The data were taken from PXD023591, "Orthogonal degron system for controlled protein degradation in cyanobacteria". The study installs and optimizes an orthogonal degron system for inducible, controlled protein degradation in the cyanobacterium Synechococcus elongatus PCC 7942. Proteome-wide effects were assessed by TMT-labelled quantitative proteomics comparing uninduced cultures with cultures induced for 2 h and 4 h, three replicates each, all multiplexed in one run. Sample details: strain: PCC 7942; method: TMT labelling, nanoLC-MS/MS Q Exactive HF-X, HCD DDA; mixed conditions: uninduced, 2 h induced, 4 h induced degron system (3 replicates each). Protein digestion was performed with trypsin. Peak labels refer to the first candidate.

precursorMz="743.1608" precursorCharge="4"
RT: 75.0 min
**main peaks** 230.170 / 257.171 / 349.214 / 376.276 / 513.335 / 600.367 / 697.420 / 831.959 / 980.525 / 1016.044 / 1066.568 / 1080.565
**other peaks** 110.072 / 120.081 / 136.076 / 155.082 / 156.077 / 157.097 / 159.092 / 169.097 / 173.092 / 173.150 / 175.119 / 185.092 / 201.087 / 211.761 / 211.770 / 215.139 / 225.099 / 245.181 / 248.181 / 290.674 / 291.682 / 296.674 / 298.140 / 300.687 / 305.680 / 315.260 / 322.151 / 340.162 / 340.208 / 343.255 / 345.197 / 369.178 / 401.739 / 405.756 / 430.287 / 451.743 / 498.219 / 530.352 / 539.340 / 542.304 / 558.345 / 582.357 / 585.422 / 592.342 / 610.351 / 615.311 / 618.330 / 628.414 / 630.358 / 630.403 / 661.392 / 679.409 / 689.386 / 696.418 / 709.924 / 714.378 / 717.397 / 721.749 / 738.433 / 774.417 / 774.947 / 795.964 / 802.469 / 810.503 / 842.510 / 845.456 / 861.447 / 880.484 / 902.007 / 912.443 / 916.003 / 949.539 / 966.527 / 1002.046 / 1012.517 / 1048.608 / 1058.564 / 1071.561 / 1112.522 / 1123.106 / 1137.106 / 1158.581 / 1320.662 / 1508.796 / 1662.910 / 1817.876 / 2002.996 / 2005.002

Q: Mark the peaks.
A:
y1+: 376.276
y2+: 513.335
y2++: 257.171
y3+: 600.367
y3++: 300.687
y4+: 697.420
y4++: 349.214
y5+: 810.503
y5++: 405.756
b1+: 343.255
b2+: 430.287
b3+: 558.345
b4+: 689.386
b5+: 802.469
b6+: 949.539
b7+: 1048.608
b10++: 709.924
b12+: 1662.910
b12++: 831.959
b13++: 880.484
b14++: 916.003
b15++: 980.525
b16++: 1016.044
b17++: 1080.565
b18++: 1137.106
y3-H2O+: 582.357
y3-H2O++: 291.682
y4-H2O+: 679.409
y4-H2O++: 340.208
y16-H2O++: 1002.046
b17-H2O++: 1071.561
a1+: 315.260
a3+: 530.352
a4+: 661.392
int. PS-CO: 157.097
int. PA: 169.097
int. AE-CO: 173.092
int. PS: 185.092
int. AE: 201.087
int. TL: 215.139
int. SH: 225.099
int. PAE: 298.140
int. PSH: 322.151
int. PAEA: 369.178
int. PAEAE: 498.219
imm. H: 110.072
imm. F: 120.081
whole tag: 230.170

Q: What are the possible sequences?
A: (+229.16)-LSQMLFVTLREDPAEAEIPSHK(+229.16)
Confidence: 0.99

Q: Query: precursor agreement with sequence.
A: Referenced to the computed m/z of 743.1597, the error is +1.5 ppm.

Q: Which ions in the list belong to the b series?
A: b1, b2, b3, b4, b5, b6, b7, b10, b12, b13, b14, b15, b16, b17 and b18.

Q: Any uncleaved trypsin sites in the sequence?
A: Count: 1. Location: after R10.

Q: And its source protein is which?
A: Proline--tRNA ligase (proS, Q31LT0), residues 3 to 24; the same sequence is also encoded elsewhere (other genes: 1).